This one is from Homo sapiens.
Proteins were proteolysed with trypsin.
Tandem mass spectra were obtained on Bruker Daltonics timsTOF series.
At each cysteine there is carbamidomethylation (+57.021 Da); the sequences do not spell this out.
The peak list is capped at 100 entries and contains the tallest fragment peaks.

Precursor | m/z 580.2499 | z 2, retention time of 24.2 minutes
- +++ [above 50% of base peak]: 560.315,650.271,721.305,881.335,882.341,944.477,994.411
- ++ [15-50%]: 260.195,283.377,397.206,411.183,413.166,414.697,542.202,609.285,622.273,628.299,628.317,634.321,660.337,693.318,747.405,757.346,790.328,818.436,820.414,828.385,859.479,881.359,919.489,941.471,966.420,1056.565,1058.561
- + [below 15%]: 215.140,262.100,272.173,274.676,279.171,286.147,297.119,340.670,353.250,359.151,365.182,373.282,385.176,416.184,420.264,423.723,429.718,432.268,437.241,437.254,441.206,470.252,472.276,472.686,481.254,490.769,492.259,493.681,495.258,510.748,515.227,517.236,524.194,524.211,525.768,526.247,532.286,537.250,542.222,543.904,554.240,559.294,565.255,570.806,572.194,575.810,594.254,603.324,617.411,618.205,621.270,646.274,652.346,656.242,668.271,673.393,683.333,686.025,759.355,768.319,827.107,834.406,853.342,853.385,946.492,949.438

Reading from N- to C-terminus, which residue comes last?
F, that is, phenylalanine.

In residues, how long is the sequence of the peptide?
Length: 9 residues.

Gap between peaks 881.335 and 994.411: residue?
The gap equals 113.076 and corresponds to leucine or isoleucine (L/I), which has a residue mass of 113.084.

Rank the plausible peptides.
#1 RECFGACLF (prob. 0.95)

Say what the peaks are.
b6: 721.31
b7 M+1: 882.34
b7: 881.34
b8: 994.41
b5: 650.27
a8: 966.42
a5: 622.27
a7: 853.34
y2: 279.17
b2: 286.15